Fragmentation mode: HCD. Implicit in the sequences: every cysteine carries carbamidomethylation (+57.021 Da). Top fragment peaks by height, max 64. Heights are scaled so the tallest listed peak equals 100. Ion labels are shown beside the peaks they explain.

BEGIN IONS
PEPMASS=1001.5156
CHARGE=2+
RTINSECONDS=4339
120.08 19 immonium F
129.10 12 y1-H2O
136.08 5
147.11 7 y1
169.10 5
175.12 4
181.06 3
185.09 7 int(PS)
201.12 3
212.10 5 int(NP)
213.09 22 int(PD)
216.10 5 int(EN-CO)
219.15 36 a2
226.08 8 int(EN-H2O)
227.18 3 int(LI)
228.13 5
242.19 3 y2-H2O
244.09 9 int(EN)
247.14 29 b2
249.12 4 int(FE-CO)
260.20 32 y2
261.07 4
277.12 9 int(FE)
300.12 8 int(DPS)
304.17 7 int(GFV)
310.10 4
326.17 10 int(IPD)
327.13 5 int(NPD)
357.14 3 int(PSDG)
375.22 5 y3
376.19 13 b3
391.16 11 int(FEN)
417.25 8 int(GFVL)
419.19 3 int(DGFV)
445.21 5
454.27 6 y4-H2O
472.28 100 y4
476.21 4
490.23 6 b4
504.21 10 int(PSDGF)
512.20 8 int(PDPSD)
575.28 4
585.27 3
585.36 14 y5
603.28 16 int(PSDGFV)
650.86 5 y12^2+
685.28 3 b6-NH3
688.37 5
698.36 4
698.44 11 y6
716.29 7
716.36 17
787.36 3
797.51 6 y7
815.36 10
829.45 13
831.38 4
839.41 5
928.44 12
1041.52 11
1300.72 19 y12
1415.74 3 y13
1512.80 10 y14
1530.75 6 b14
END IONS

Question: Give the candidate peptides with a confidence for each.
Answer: VFENPDPSDGFVLIPDLK
Confidence: secure
Not ruled out: none